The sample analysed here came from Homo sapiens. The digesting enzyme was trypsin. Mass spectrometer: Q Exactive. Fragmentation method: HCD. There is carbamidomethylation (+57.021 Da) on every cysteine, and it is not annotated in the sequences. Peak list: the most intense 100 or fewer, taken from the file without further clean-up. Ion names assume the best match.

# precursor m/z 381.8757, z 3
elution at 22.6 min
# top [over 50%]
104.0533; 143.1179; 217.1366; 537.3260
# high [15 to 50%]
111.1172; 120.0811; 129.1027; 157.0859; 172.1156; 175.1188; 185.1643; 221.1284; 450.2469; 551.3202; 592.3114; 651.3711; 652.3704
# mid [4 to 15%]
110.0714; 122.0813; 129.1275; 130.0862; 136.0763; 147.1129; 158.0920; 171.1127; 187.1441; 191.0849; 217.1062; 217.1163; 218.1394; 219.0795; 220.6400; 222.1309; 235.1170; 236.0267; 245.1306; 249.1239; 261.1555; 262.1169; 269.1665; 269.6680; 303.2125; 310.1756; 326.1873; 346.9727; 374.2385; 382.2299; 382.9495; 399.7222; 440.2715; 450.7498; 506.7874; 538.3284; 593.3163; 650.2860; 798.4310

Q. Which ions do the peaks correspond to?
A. 175.12 y1 +R, 303.21 y2 +K, 440.27 y3 +H, 220.64 y3++, 537.33 y4 +P, 269.17 y4++, 651.37 y5 +N, 326.19 y5++, 798.43 y6 +F, 399.72 y6++, 450.25 y7++ +T, 506.79 y8++ +L, 245.13 b2 +ML, 158.09 y1-NH3, 217.14 a2, 221.13 internal TF-CO, 235.12 internal PH, 249.12 internal TF, 262.12 internal FN, 104.05 imm. M, 110.07 imm. H, 120.08 imm. F, 218.14 a2 iso1, 222.13 internal TF-CO iso1, 269.67 y4++ iso1, 450.75 y7++ iso1, 538.33 y4 iso1, 652.37 y5 iso1

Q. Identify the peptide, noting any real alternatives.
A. MLTFNPHKR
Est. probability: 99%

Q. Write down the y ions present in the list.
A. y1, y2, y3, y4, y5, y6, y7 and y8.

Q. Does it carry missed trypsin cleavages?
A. 1 skipped, after K8.